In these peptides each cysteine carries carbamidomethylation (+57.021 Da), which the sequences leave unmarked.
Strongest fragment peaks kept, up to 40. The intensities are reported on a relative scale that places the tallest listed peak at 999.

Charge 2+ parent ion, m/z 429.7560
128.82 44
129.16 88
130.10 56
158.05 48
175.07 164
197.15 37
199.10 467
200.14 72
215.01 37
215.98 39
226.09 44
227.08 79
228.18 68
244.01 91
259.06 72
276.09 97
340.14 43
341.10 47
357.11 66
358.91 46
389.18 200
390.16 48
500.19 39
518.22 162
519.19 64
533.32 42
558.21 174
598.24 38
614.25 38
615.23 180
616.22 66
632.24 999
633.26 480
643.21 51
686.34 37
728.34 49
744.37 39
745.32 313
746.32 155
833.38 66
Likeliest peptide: LLNELTR
Conf.: 70%
Next best: LLNEITR (30%)
The sequence fits with Ile and with Leu.
Observed mass: 857.497 Da
Fragment assignments, taking the likeliest candidate: 158.05 -> y1-NH3; 175.07 -> y1; 199.10 -> a2; 227.08 -> b2; 259.06 -> y2-NH3; 276.09 -> y2; 341.10 -> b3; 389.18 -> y3; 390.16 -> y3+i; 500.19 -> y4-H2O; 518.22 -> y4; 519.19 -> y4+i; 614.25 -> y5-H2O; 615.23 -> y5-NH3; 616.22 -> y5-NH3+i; 632.24 -> y5; 633.26 -> y5+i; 728.34 -> y6-NH3; 745.32 -> y6; 746.32 -> y6+i

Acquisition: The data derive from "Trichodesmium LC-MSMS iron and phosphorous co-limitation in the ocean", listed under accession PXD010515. Material from Trichodesmium erythraeum IMS101 was analysed. Conditions of this sample: strain: IMS101. The protease used was trypsin. Instrument used: Orbitrap Fusion. Fragment tolerance: 0.5 m/z.